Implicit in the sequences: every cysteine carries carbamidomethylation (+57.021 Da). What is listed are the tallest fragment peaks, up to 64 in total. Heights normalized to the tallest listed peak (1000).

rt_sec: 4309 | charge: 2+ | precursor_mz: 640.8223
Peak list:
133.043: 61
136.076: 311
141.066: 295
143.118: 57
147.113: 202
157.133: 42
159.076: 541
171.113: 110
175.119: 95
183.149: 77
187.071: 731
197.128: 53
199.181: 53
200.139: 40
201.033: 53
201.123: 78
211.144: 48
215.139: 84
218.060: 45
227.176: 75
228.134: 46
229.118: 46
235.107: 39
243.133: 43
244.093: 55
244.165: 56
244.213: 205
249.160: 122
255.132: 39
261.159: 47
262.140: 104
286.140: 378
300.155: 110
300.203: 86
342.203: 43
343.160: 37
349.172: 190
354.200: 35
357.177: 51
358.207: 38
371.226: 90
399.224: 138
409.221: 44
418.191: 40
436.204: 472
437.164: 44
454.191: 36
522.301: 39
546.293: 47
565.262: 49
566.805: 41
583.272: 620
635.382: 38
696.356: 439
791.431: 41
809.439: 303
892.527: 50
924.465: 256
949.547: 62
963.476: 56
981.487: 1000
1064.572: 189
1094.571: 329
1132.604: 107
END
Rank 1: GELGDLLFSSDK (confidence 0.99)
Elemental formula: C56H89N13O21
Error: +0.4 ppm
Share of listed intensity explained: 73%
Cleavages seen: 10 of 11
Organism: Entamoeba histolytica
Observed mass: 1279.630 Da
Identified fragments: y1 (147.113), y2 (262.140), y3 (349.172), y4 (436.204), y5 (583.272), y6 (696.356), y7 (809.439), y8 (924.465), y9 (981.487), y10 (1094.571), b2 (187.071), b3 (300.155), b4 (357.177), y4-H2O (418.191), y5-H2O (565.262), y7-H2O (791.431), y9-H2O (963.476), b5-H2O (454.191), a2 (159.076), internal-LG-CO (143.118), internal-LG (171.113), internal-LL-CO (199.181), internal-DL-CO (201.123), internal-EL-CO (215.139), internal-LL (227.176), internal-DL (229.118), internal-FS (235.107), internal-EL (243.133), internal-LF (261.159), internal-LGD (286.140), internal-DLL (342.203), internal-LGDL (399.224), internal-FSSD (437.164)

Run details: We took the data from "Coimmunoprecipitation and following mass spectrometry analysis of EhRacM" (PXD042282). Organism of origin: Entamoeba histolytica HM-1:IMSS. Sample conditions: strain: HM-1:IMSS; material: trophozoites; genotype: HA-EhRacM overexpression; treatment: DSP crosslinking; medium: BIS medium; extract: anti-HA co-immunoprecipitation eluate. Peptides were produced with trypsin as the protease. Instrument used: Orbitrap Fusion Lumos.